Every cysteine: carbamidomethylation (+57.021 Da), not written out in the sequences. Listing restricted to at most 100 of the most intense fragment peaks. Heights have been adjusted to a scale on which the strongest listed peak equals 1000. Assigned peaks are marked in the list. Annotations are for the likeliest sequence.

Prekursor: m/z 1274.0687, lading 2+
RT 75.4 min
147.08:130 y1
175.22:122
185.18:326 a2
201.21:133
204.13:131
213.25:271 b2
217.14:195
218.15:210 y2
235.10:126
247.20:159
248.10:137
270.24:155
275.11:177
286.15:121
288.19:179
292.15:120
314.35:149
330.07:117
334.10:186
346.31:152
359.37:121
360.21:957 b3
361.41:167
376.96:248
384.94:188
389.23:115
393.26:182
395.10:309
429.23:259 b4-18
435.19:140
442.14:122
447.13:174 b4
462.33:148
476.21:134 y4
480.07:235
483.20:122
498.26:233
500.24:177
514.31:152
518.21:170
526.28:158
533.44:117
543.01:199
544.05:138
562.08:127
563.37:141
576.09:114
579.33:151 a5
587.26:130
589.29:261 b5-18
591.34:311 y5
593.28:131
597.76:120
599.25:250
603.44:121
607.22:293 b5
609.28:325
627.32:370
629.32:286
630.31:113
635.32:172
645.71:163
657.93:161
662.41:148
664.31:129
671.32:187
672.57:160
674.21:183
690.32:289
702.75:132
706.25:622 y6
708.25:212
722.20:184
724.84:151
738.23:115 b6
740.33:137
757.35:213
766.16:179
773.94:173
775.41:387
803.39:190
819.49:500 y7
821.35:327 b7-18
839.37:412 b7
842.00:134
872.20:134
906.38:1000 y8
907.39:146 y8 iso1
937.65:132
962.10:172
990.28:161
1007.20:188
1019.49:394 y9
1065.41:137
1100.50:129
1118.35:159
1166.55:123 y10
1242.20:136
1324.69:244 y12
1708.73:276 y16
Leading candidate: LVM(ox)SCMTPATDGTFISIDDEEAK
Estimated probability: 99%
Also possible: nothing close
Formula: C106H171N25O41S3 | Explained intensity: 37% | Bond coverage: 16 of 22 | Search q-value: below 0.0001 | Residues the ladder does not order: L1-V2, P8-D11, G12-T13

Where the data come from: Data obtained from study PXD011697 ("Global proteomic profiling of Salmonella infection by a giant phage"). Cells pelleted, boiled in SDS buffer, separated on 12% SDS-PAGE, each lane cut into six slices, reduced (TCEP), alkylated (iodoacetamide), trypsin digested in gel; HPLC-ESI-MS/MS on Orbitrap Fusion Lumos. Experimental condition: organism: Salmonella enterica serovar Typhimurium; material: cells; medium: M9CA medium with glucose. Protease for the digest: trypsin. Analysis was carried out on Orbitrap Fusion Lumos. The fragment scans are low resolution (about ±0.5 m/z).